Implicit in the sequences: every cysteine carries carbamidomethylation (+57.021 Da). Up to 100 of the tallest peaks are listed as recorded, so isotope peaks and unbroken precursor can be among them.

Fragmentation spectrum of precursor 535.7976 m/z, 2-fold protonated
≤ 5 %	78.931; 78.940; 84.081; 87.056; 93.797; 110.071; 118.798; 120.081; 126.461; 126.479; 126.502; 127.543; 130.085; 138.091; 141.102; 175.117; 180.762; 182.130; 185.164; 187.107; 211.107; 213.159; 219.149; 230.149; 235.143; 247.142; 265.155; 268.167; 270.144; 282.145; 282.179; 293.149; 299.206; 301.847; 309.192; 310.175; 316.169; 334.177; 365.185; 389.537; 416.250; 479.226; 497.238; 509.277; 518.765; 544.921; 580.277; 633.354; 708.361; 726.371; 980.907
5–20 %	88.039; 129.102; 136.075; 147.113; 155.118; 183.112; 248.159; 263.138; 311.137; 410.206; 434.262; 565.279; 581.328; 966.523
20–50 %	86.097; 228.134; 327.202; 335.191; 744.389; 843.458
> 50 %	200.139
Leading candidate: NLVYFVSTK
Est. probability: 99%
Modifications: none
Chemical formula: C51H79N11O14
Calculated monoisotopic mass: 1069.5808 Da
Error: -0.1 ppm
Intensity explained: 83%
Backbone bonds with an ion: 7 of 8
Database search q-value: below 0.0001
Observed mass: 1069.581 Da
Residues whose order the peaks leave open: N1-L2
What each peak is:
  84.081 imm(K-NH3)
  86.097 imm(L/I)
  87.056 a1+
  120.081 imm(F)
  129.102 y1-H2O+
  130.085 y1-NH3+
  136.075 imm(Y)
  147.113 y1+
  185.164 internal LV-CO
  187.107 internal VS
  200.139 a2+
  211.107 b2-NH3+
  213.159 internal LV
  219.149 internal FV-CO
  228.134 b2+
  230.149 y2-H2O+
  235.143 internal VY-CO
  247.142 internal FV
  248.159 y2+
  263.138 internal VY
  299.206 a3+
  309.192 b3-H2O+
  310.175 b3-NH3+
  311.137 internal YF
  327.202 b3+
  334.177 internal FVS
  335.191 y3+
  410.206 internal VYF
  416.250 y4-H2O+
  434.262 y4+
  497.238 internal YFVS
  509.277 internal VYFV
  581.328 y5+
  744.389 y6+
  843.458 y7+

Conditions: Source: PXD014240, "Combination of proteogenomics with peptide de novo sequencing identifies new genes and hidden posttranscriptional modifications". Sample species: Sordaria macrospora. The sample: strain: R19027 (wild type); genotype: wild type; genome: PRJNA391581; material: mycelium; time: 7 days; medium: BMM liquid medium; method: trypsin digestion, pH 8. Digestion protease: trypsin.